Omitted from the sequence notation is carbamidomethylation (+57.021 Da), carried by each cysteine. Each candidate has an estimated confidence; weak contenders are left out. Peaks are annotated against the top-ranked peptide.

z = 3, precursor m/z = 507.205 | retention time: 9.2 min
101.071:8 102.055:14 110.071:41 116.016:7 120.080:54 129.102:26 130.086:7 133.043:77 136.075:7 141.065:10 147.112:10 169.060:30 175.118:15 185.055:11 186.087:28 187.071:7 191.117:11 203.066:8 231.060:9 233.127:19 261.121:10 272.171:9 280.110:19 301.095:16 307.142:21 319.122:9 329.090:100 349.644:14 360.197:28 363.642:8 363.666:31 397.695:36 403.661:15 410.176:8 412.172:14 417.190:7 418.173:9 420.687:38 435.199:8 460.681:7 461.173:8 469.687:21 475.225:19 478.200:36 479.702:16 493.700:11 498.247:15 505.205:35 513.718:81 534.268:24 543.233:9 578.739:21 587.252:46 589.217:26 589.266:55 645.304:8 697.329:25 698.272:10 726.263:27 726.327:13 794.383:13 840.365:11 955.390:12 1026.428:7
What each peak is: 175.12 (y1 +R) | 360.20 (y3 +NA) | 475.23 (y4 +D) | 589.27 (y5 +N) | 726.33 (y6 +H) | 363.67 (y6++) | 840.37 (y7 +N) | 420.69 (y7++) | 955.39 (y8 +D) | 478.20 (y8++) | 1026.43 (y9 +A) | 513.72 (y9++) | 587.25 (y10++ +F) | 187.07 (b2 +EG) | 412.17 (y7-NH3++) | 469.69 (y8-NH3++) | 505.21 (y9-NH3++) | 578.74 (y10-NH3++) | 169.06 (b2-H2O) | 329.09 (b3-H2O) | 102.06 (a1) | 186.09 (internal NA) | 110.07 (immonium H) | 120.08 (immonium F) | 133.04 (immonium C(cam))
Proposed peptide: EGCFADNHNDNAR, probability 0.99
Theoretical neutral mass: 1518.5906 Da; Matched intensity: 62%; Residues the ladder does not order: E1-G2, N11-A12

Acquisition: Sample source (organism): Actinia fragacea. The sample: extract: SDT buffer protein extract, trypsin digest. Digestion protease: trypsin. Tandem mass spectra were obtained on Q Exactive HF.